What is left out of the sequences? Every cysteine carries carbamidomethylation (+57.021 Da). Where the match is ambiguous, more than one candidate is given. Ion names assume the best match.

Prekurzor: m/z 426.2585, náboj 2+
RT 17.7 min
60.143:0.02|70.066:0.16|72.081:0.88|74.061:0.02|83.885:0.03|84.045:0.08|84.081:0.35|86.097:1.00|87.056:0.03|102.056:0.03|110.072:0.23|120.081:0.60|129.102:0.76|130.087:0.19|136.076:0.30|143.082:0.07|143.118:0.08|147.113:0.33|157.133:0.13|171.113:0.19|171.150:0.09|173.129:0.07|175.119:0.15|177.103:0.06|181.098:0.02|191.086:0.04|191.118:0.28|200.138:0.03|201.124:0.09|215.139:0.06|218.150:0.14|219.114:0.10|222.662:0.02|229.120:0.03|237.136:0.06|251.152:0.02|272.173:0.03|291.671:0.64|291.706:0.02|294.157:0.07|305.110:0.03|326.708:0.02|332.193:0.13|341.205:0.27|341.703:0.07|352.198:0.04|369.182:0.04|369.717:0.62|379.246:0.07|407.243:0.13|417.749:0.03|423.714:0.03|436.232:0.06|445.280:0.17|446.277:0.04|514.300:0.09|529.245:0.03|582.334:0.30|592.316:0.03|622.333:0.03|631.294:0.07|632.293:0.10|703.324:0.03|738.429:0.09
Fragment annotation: 147.11: y_1; 218.15: y_2; 332.19: y_3; 445.28: y_4; 582.33: y_5; 291.67: y_5^2; 341.21: y_6^2; 738.43: y_7; 369.72: y_7^2; 171.11: b_2; 407.24: b_4; 129.10: y_1-18; 130.09: y_1-17; 200.14: y_2-18; 201.12: y_2-17; 143.12: a_2; 379.25: a_4; 417.75: parent-17^2; 237.14: internal-VH; 251.15: internal-HL; 294.16: internal-GVH; 436.23: internal-HLNA; 72.08: V immonium; 84.08: K-17 immonium; 86.10: L/I immonium; 87.06: N immonium; 110.07: H immonium
Peptide matches:
1. LGVHLNAK (confident, 99%)
Modified residues: none
Elemental formula: C38H66N12O10
Monoisotopic mass: 850.5025 Da
Error: -0.0 ppm
Intensity explained: 69%
Protein match: Glucose-methanol-choline oxidoreductase N-terminal domain-containing protein (PSYICH_LOCUS8790, A0A9P0GFY0)
Protein positions: 514-521
Species: Psylliodes chrysocephalus
Residues the ladder does not order: none

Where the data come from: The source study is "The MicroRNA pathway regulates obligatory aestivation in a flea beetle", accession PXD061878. Organism(s): Psylliodes chrysocephalus. Conditions of this sample: material: whole body, adult females (pool of 4). For digestion, trypsin was used. The spectra come from Q Exactive, and fragmentation was by HCD.